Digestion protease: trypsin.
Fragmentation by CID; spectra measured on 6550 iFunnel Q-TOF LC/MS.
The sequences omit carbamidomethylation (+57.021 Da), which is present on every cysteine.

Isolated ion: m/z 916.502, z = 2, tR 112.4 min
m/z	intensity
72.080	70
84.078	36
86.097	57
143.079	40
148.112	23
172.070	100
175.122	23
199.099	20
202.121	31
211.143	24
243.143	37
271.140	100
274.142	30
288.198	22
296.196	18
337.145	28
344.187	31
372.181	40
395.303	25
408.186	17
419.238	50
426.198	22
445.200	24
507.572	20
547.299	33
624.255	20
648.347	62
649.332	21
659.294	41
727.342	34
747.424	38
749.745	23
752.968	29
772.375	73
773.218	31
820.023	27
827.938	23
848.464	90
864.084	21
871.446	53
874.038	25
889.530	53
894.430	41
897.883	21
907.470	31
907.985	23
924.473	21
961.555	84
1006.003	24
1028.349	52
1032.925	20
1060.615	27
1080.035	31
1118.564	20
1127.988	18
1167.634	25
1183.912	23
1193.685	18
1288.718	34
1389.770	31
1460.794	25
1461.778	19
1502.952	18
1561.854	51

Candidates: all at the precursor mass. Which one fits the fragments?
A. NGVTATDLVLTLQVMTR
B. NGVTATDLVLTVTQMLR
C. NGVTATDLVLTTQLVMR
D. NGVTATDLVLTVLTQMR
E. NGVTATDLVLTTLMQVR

B.

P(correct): 99%
Peak assignments: V immonium = 72.08, L/I immonium = 86.10, b2 = 172.07, y1 = 175.12, a3 = 243.14, b3 = 271.14, y2 = 288.20, b4 = 372.18, y3 = 419.24, b5-NH3 = 426.20, y4 = 547.30, y5 = 648.35, b7 = 659.29, y6 = 747.42, b8 = 772.38, y7 = 848.46, b9 = 871.45, parent-NH3++ = 907.99, y8 = 961.56, y9 = 1060.62, b12-NH3 = 1167.63, y11 = 1288.72, y12 = 1389.77, y13 = 1460.79, y14 = 1561.85